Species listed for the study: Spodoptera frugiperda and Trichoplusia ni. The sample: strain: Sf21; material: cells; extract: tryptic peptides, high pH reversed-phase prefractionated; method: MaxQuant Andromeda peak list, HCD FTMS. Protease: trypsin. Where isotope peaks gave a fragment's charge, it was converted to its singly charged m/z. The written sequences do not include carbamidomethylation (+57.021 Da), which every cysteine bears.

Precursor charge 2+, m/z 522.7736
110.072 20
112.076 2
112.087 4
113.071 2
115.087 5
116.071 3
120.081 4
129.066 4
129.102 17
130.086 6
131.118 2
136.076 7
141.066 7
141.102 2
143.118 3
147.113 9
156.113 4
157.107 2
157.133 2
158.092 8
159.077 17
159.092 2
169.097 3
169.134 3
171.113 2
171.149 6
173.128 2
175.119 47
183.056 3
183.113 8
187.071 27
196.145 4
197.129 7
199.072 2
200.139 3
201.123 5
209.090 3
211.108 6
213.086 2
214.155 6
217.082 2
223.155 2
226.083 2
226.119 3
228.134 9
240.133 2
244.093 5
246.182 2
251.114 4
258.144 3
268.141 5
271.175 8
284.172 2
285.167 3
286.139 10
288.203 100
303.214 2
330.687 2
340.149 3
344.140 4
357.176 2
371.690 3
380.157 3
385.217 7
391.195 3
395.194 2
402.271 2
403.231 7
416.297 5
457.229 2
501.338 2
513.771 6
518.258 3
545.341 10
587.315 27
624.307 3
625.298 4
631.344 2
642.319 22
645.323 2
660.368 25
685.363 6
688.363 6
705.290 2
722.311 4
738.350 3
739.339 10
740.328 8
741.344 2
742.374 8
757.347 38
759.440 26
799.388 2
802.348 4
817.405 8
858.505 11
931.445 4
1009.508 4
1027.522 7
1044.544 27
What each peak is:
175.119: y1 +R
288.203: y2 +L
403.231: y3 +D
518.258: y4 +D
631.344: y5 +L
285.167: b2 +QR
642.319: b5 +ELD
757.347: b6 +D
157.107: y1-H2O
158.092: y1-NH3
271.175: y2-NH3
385.217: y3-H2O
742.374: y6-H2O
371.690: y6-H2O++
268.141: b2-NH3
624.307: b5-H2O
625.298: b5-NH3
739.339: b6-H2O
740.328: b6-NH3
513.771: precursor-H2O++
1044.544: precursor
457.229: int. LDDL
112.087: R-NH3 immonium
ID: QRELDDLR (prob. 99%)
PTMs: none; Precursor error: -3.2 ppm; Intensity explained: 43%; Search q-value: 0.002